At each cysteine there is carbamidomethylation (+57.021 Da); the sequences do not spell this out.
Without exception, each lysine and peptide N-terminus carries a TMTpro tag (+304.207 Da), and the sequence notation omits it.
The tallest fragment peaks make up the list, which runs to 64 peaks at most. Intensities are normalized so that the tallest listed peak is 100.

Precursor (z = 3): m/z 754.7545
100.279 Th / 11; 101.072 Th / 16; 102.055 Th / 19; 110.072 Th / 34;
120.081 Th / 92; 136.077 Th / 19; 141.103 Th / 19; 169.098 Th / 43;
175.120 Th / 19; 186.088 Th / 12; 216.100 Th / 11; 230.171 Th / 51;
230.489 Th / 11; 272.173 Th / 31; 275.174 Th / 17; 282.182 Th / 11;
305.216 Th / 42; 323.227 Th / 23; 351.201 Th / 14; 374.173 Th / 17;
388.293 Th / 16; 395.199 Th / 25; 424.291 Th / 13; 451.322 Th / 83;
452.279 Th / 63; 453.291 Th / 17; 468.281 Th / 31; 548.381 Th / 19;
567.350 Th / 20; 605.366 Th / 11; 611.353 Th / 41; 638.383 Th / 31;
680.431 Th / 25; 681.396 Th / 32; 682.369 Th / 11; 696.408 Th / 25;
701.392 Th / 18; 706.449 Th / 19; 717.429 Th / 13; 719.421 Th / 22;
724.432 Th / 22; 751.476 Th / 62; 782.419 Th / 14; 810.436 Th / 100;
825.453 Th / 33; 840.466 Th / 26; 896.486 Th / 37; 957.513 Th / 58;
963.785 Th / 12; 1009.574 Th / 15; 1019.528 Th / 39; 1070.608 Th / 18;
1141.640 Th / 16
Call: YVNEFLAPALCTQK
Certainty: very strong
Backbone bonds with an ion: 10 of 13
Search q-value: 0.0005
Source protein: phosphopyruvate hydratase (Eno1, B0QZL1)
Position in protein: 68-81
Taxon: Mus musculus
Measured neutral mass: 2261.242 Da
Annotated peaks:
100.279 Th / 11 <?>; 101.072 Th / 16 <Q immonium>; 102.055 Th / 19 <E immonium>; 110.072 Th / 34 <?>;
120.081 Th / 92 <F immonium>; 136.077 Th / 19 <Y immonium>; 141.103 Th / 19 <?>; 169.098 Th / 43 <?>;
175.120 Th / 19 <?>; 186.088 Th / 12 <?>; 216.100 Th / 11 <?>; 230.171 Th / 51 <?>;
230.489 Th / 11 <?>; 272.173 Th / 31 <?>; 275.174 Th / 17 <?>; 282.182 Th / 11 <LAP internal>;
305.216 Th / 42 <tag ion>; 323.227 Th / 23 <?>; 351.201 Th / 14 <?>; 374.173 Th / 17 <?>;
388.293 Th / 16 <?>; 395.199 Th / 25 <?>; 424.291 Th / 13 <?>; 451.322 Th / 83 <y(1)>;
452.279 Th / 63 <?>; 453.291 Th / 17 <?>; 468.281 Th / 31 <b(1)>; 548.381 Th / 19 <?>;
567.350 Th / 20 <b(2)>; 605.366 Th / 11 <?>; 611.353 Th / 41 <?>; 638.383 Th / 31 <?>;
680.431 Th / 25 <y(3)>; 681.396 Th / 32 <b(3)>; 682.369 Th / 11 <?>; 696.408 Th / 25 <?>;
701.392 Th / 18 <?>; 706.449 Th / 19 <?>; 717.429 Th / 13 <?>; 719.421 Th / 22 <?>;
724.432 Th / 22 <?>; 751.476 Th / 62 <?>; 782.419 Th / 14 <?>; 810.436 Th / 100 <b(4)>;
825.453 Th / 33 <?>; 840.466 Th / 26 <y(4)>; 896.486 Th / 37 <?>; 957.513 Th / 58 <b(5)>;
963.785 Th / 12 <?>; 1009.574 Th / 15 <?>; 1019.528 Th / 39 <?>; 1070.608 Th / 18 <b(6)>;
1141.640 Th / 16 <b(7)>

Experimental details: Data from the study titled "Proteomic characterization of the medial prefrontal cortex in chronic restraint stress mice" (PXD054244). The biological source of the sample is Mus musculus. Recorded for this sample: material: medial prefrontal cortex. enzyme=trypsin. Instrument | Orbitrap Fusion Lumos.